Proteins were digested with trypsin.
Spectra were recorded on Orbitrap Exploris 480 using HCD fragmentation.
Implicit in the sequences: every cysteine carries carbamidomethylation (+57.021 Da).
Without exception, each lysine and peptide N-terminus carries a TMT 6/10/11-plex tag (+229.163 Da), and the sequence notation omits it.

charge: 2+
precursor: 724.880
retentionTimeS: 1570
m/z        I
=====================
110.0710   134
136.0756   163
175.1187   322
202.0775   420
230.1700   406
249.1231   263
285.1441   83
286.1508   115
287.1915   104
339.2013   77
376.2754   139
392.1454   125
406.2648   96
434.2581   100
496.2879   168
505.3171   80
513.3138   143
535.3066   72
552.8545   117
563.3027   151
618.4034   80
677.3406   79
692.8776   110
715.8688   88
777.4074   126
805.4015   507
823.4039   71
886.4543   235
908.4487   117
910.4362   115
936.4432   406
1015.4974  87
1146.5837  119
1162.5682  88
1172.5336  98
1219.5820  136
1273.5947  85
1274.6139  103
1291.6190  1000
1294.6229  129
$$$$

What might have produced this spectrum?
GFEGGQMPLQR 99%

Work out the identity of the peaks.
175.1187 [y1], 230.1700 [tag ion], 286.1508 [y2-NH3], 287.1915 [b1], 339.2013 [internal PLQ], 406.2648 [a2], 434.2581 [b2], 496.2879 [y4-NH3], 513.3138 [y4], 535.3066 [a3], 563.3027 [b3], 677.3406 [b5], 715.8688 [prec-H2O²⁺], 777.4074 [a6], 805.4015 [b6], 886.4543 [y8], 908.4487 [a7], 936.4432 [b7], 1015.4974 [y9], 1146.5837 [b9], 1162.5682 [y10]

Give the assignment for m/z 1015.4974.
The ion y9 gives the peak at m/z 1015.4974; it corresponds to the last 9 residues (EGGQMPLQR), charge 1+.

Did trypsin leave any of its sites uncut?
No site was missed.

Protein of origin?
Large ribosomal subunit protein uL15 (rplO, A0A1Z3W7E7, Chryseobacterium indologenes), residues 49 to 59 (shared; other genes: 1).